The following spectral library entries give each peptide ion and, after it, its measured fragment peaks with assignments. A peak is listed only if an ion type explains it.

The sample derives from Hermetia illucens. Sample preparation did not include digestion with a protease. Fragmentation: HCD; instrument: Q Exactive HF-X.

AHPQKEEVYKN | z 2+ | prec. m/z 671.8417
110.072 208 Imm-H
133.061 20 y1
136.076 39 Imm-Y
181.109 280 a2
198.124 19 PQ-CO internal
209.104 999 b2
226.119 105 PQ internal
244.130 24 y2-NH3
261.156 109 y2
292.166 84 YK internal
354.214 60 PQK internal
358.161 17 EEV internal
424.221 32 y3
434.216 14 b4
483.257 34 PQKE internal
486.256 23 KEEV internal
559.279 19 y9-NH3²⁺
567.793 76 y9²⁺
612.300 74 PQKEE internal
627.321 56 y10-H2O²⁺
636.325 13 y10²⁺
652.335 17 y5
711.369 161 PQKEEV internal
781.373 19 y6
820.393 25 b7
909.472 31 y7
919.461 36 b8
1082.531 32 b9
1117.556 39 y9-NH3
1134.581 227 y9
Reliability: confident, 99%

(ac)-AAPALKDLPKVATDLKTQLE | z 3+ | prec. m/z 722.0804
185.093 545 b2
240.134 341 APA internal
261.145 413 y2
282.145 659 b3
282.182 826 PAL internal
353.180 667 b4
525.308 355 PALKD internal
573.846 300 b11²⁺
618.347 325 y5
623.358 361 y11²⁺
638.387 999 PALKDL internal
660.718 415 y18³⁺
731.437 526 y6
822.474 852 b8
942.039 288 y17²⁺
947.510 622 y8
1018.542 928 y9
1117.611 336 y10
Reliability: confident, 99%

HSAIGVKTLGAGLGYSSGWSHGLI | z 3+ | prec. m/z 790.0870
225.098 999 b2
296.135 323 b3
409.219 374 b4
439.267 451 y4
466.241 210 b5
526.297 290 y5
547.301 253 b6-H2O
565.309 729 b6
769.394 214 y7
943.463 510 y9
1106.522 233 y10
1163.550 740 y11
1333.663 240 y13
1461.715 284 y15
Reliability: confident, 99%